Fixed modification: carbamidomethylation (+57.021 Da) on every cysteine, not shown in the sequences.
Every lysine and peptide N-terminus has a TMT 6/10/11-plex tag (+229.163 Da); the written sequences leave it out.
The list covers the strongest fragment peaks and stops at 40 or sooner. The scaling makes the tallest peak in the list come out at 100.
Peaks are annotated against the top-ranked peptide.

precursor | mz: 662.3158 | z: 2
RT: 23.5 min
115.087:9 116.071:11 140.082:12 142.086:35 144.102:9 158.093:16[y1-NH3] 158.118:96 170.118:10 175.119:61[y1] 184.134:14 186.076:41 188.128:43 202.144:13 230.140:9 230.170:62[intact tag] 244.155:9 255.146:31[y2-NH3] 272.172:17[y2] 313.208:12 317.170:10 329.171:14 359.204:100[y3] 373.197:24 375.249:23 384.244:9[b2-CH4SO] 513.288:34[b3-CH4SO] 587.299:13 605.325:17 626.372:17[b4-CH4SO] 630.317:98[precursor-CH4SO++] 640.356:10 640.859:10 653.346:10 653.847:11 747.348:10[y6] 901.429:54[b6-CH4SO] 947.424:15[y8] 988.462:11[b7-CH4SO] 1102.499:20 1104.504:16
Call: M[Oxidation]AELCDSPR (confident)
Modifications: oxidation on M1
Elemental formula: C50[13C]4H91N14[15N]O19S2
Precursor mass error: +0.7 ppm
Explained intensity: 52%
Backbone bonds with an ion: 5 of 8
Species: Mus musculus

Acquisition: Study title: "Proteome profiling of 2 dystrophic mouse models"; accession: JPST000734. The biological material was derived from Mus musculus. Sample conditions: strain: C57BL/6 background; material: tibialis anterior muscle; health: mixed: healthy and Duchenne muscular dystrophy models; time: 16 weeks of age; multiplexed genotypes: wild type, mdx, mdx52 (3 mice each); fraction: IEF fraction 36. The proteins underwent trypsin digestion. Data were collected with HCD fragmentation on Q Exactive.